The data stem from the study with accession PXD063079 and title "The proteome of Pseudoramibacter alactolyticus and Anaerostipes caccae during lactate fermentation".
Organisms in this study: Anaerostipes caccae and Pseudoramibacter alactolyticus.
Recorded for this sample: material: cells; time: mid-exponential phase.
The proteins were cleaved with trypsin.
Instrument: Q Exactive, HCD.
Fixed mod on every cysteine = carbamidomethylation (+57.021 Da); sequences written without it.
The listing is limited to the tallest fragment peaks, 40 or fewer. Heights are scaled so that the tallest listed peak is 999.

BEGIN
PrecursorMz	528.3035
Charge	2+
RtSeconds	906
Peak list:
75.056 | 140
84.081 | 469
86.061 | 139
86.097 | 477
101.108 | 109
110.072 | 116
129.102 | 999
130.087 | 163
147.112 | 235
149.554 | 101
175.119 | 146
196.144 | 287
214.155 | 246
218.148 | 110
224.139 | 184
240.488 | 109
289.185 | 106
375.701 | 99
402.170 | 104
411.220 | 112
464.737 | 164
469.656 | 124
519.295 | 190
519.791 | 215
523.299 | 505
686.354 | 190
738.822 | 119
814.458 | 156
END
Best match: QIKYPHAAK [near certain, 99%]
Mods: none
Explained intensity: 77%
Bond coverage: 6 of 8
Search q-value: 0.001
Protein: Inosine-5'-monophosphate dehydrogenase (guaB, B0MGB3)
Protein positions: 202-210
Neutral mass: 1054.592 Da
Annotated peaks: y1 = 147.112, y2 = 218.148, y3 = 289.185, y5 = 523.299, y6 = 686.354, y7 = 814.458, y1-H2O = 129.102, y1-NH3 = 130.087, b2-H2O = 224.139, b6-NH3 2+ = 375.701, b7-NH3 2+ = 411.220, a2 = 214.155, parent-H2O 2+ = 519.295, parent-NH3 2+ = 519.791, K-NH3 immonium = 84.081, L/I immonium = 86.097, K immonium = 101.108, H immonium = 110.072